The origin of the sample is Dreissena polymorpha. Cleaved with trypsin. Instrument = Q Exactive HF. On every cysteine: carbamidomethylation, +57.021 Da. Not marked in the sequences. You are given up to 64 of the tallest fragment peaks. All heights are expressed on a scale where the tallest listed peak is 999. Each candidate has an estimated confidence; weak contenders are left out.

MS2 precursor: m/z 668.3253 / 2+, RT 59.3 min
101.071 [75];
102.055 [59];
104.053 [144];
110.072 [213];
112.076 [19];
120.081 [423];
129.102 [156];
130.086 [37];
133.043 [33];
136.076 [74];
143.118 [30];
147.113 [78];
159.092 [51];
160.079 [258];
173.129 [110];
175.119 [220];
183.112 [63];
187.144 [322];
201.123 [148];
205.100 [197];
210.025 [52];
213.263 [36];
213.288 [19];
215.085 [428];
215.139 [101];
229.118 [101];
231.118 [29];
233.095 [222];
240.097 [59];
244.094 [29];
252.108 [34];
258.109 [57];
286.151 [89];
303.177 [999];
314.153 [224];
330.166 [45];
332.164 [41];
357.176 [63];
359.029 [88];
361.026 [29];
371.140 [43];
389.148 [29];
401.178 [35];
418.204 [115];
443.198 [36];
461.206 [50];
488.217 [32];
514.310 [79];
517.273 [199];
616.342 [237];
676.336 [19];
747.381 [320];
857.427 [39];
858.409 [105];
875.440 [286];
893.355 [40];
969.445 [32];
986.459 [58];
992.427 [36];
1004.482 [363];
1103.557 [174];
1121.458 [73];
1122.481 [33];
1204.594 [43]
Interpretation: MTVEQMVVDQR
Posterior probability: 99%
Formula: C54H94N16O19S2
Monoisotopic mass: 1334.6323 Da
Mass error: +2.8 ppm
Matched intensity: 69%
Backbone bonds with an ion: 10 of 10
Neutral mass: 1334.636 Da
Stretches of unproven order: none
Peaks accounted for: 303.177 is y2; 215.085 is b2-H2O; 1004.482 is y8; 747.381 is y6; 875.440 is y7; 616.342 is y5; 314.153 is b3-H2O; 233.095 is b2; 175.119 is y1; 517.273 is y4; 205.100 is a2; 1103.557 is y9; 201.123 is internal TV; 104.053 is imm M; 418.204 is y3; 173.129 is internal TV-CO; 858.409 is y7-NH3; 229.118 is internal VE; 286.151 is y2-NH3; 101.071 is imm Q; 183.112 is internal TV-H2O; 357.176 is internal VEQ; 240.097 is internal EQ-H2O; 102.055 is imm E; 258.109 is internal EQ; 461.206 is b4; 330.166 is internal TVE; 1204.594 is y10; 371.140 is internal EQM-H2O; 332.164 is b3; 857.427 is y7-H2O; 443.198 is b4-H2O; 401.178 is y3-NH3; 488.217 is internal VEQM; 389.148 is internal EQM; 231.118 is internal MV; 244.094 is internal DQ